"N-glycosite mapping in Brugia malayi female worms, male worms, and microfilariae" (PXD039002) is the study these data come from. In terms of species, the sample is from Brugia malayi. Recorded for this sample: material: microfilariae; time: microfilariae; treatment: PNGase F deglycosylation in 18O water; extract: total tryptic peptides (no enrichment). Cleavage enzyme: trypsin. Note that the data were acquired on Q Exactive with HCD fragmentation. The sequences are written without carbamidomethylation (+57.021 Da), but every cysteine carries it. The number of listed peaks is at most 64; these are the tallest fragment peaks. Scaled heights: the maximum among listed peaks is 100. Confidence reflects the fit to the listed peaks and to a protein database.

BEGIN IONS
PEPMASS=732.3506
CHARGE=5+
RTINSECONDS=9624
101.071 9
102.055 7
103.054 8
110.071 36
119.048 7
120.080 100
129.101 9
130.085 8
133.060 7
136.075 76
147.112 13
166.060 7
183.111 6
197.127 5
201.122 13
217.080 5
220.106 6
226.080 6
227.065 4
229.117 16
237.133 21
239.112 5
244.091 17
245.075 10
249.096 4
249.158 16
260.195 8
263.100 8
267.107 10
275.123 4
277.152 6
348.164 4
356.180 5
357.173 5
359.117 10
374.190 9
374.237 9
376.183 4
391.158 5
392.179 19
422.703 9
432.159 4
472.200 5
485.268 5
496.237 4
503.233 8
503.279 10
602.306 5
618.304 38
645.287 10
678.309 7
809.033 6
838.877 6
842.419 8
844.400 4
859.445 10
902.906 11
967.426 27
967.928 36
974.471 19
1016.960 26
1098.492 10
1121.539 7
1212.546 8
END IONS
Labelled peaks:
immonium Q: 101.071
immonium E: 102.055
immonium H: 110.071
immonium F: 120.080
y1-H2O: 129.101
y1-NH3: 130.085
immonium Y: 136.075
y1: 147.112
int(EV-CO): 201.122
int(DE-CO): 217.080
int(DE-H2O): 227.065
int(EV): 229.117
b2: 237.133
int(HT): 239.112
int(DQ): 244.091
int(DE): 245.075
int(HE-H2O): 249.096
int(YI-CO): 249.158
y2: 260.195
int(FD): 263.100
int(HE): 267.107
int(HH): 275.123
int(YI): 277.152
b3-H2O: 356.180
int(QEV): 357.173
int(DEN): 359.117
b3: 374.190
y3: 374.237
int(DLF): 376.183
int(FDQ): 391.158
int(EVY): 392.179
b7^2+: 422.703
int(DQID): 472.200
y4-H2O: 485.268
b8^2+: 496.237
b4: 503.233
y4: 503.279
y5: 618.304
b16^3+: 645.287
b17^3+: 678.309
b14^2+: 838.877
y7-NH3: 842.419
b7: 844.400
y7: 859.445
b15^2+: 902.906
b16^2+: 967.426
b16^2+ isotope: 967.928
y8: 974.471
b17^2+: 1016.960
b18^2+: 1098.492
y9: 1121.539
b20^2+: 1212.546
Proposed peptide: VHHEVNQFCSSHTLQEVYIDLFDQIDENLK
How sure: confident
Modified residues: only the fixed ones; Molecular formula: C161H241N43O53S; Error: -1.1 ppm; Matched intensity: 91%; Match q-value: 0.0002; Source protein: BMA-ERL-1 (Bma-erl-1, A0A0J9Y9B3); Precursor neutral mass: 3656.717 Da; Order not shown by the fragments: V1-H2, V5-Q7, C9-L14, I19-D20, Q24-I25